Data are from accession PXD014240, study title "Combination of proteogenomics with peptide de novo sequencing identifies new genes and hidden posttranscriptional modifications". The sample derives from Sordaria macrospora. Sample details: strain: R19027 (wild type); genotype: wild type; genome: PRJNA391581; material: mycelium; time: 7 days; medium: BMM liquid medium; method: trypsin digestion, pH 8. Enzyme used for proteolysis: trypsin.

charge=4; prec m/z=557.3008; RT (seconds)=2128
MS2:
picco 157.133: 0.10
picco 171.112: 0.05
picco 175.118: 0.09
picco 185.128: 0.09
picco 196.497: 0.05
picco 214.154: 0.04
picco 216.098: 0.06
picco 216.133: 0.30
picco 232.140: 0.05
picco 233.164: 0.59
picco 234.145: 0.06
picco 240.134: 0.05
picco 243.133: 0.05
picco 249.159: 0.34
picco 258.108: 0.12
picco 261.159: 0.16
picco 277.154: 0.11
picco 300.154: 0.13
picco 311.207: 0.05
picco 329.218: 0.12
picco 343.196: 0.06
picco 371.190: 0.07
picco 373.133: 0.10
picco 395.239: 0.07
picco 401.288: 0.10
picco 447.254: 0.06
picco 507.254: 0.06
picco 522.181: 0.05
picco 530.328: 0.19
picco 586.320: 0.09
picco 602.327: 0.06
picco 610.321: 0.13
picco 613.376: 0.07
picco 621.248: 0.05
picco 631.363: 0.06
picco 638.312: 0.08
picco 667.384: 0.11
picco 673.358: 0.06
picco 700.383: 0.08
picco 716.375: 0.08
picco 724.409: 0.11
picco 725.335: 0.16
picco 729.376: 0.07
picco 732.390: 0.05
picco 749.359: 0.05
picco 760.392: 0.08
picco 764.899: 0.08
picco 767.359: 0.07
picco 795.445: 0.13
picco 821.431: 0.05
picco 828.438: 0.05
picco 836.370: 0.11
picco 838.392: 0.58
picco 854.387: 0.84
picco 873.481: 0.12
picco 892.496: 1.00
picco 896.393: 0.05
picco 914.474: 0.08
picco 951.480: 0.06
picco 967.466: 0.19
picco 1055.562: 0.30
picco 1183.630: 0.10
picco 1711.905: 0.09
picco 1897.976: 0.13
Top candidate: SKIADALESQKYPAGHEIIR
Estimated probability: 99%
Lower-ranked matches: none in contention
Chemical formula: C98H160N28O31
Calculated mass: 2225.1804 Da
Intensity explained: 38%
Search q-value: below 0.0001
Species: Sordaria macrospora
Observed mass: 2225.174 Da
Explained peaks:
175.118	y1
216.133	b2
258.108	int ADA
300.154	int IAD
311.207	b3-H2O
329.218	b3
371.190	int IADA
401.288	y3
507.254	int SQKY
530.328	y4
586.320	b6
667.384	y5
716.375	b13²⁺
724.409	y6
795.445	y7
828.438	b8
892.496	y8
1055.562	y9
1711.905	y15
1897.976	y17
Likely interfering peptide: YLAEFASGEK, 2+, precursor 557.77. Ions: b2 277.154, y6 638.312, y7 767.359, y8 838.392, y9 951.480